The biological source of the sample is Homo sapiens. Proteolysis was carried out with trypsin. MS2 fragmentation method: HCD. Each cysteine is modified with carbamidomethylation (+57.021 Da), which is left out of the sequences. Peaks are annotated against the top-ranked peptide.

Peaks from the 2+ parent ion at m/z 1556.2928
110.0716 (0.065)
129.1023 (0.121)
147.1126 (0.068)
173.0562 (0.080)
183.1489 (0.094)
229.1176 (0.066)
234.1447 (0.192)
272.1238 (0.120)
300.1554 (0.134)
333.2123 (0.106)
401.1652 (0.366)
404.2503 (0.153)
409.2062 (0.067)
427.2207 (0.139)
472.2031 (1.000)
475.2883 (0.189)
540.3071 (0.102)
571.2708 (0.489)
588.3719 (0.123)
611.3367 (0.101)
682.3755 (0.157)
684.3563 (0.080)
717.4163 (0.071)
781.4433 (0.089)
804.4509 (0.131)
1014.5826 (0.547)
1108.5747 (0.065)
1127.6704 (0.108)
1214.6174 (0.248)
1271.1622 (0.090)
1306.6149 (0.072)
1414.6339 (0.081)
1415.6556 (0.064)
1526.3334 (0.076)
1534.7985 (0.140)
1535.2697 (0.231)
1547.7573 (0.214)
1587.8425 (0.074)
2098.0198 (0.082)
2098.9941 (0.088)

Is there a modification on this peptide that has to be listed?
Yes. What should be reported: carbamylation on the N-terminus.

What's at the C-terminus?
K, lysine.

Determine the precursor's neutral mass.
Neutral mass: 3110.571 Da; formula: (m/z − 1.00728) × 2.

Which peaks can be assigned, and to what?
y1 +K 147.1126, y2 +S 234.1447, y3 +V 333.2123, y4 +A 404.2503, y5 +A 475.2883, y6 +I 588.3719, y7 +E 717.4163, y8 +S 804.4509, y10 +PI 1014.5826, y11 +L 1127.6704, y16 1587.8425, y21++ 1108.5747, y23++ +PD 1214.6174, y24++ +I 1271.1622, b1 +(+43.01)-E 173.0562, b2 +V 272.1238, b3 +E 401.1652, b4 +A 472.2031, b5 +V 571.2708, b6 +I 684.3563, b11 1306.6149, b19 2098.0198, y1-H2O 129.1023, precursor-NH3++ 1547.7573, int. VE 229.1176, int. VEA 300.1554, int. PISE 427.2207, int. PISEI 540.3071, int. PISEIA 611.3367, immonium H 110.0716

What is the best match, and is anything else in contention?
(+43.01)-EVEAVIPDHCIFASNTSALPISEIAAVSK (99%)